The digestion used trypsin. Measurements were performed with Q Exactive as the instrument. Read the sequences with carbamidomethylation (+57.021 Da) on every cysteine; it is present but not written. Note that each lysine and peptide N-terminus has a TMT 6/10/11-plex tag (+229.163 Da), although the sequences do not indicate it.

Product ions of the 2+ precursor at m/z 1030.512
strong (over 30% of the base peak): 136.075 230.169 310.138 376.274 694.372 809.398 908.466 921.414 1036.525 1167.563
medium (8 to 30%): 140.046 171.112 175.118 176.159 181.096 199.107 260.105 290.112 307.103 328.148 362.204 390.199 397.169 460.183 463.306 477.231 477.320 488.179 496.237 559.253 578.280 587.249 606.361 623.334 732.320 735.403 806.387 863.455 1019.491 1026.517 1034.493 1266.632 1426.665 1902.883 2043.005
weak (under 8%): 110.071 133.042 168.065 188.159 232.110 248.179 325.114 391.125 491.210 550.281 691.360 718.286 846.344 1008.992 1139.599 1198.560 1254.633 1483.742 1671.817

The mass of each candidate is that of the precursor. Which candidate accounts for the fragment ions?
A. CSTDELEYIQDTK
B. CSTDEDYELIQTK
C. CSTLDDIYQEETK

Which one? C, CSTLDDIYQEETK. Matches among the b and y ions: 5 for A, 5 for B and 15 for C.

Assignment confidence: very high, 99%
Peaks accounted for:
376.274	y1
477.320	y2
606.361	y3
735.403	y4
863.455	y5
1026.517	y6
1139.599	y7
1254.633	y8
390.199	b1
477.231	b2
578.280	b3
691.360	b4
806.387	b5
921.414	b6
1034.493	b7
362.204	a1
550.281	a3
133.042	Imm-C(cam)
136.075	Imm-Y
230.169	whole tag